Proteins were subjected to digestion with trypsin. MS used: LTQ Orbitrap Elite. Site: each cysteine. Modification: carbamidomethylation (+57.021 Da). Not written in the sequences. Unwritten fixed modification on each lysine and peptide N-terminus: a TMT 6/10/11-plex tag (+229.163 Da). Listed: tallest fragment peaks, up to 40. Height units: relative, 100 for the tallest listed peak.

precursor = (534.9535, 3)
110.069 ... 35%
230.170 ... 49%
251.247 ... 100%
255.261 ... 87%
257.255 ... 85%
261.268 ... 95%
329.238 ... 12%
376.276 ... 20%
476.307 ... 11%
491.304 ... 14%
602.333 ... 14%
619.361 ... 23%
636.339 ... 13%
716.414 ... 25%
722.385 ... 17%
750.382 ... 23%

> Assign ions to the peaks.
immonium H = 110.069; intact tag = 230.170; b1 = 329.238; y1 = 376.276; b2 = 476.307; y2 = 491.304; y3-17 = 602.333; y3 = 619.361; b3 = 636.339; y4 = 716.414; a4 = 722.385; b4 = 750.382

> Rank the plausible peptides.
VFCNHPQDK
Probability correct: 99%
Other possibilities: none in contention

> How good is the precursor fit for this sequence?
That is an error of -0.2 ppm, since the calculated m/z is 534.9536.

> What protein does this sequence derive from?
Glycogen debranching enzyme (MGAL_10B033162, A0A8B6DTR6), residues 45 to 53.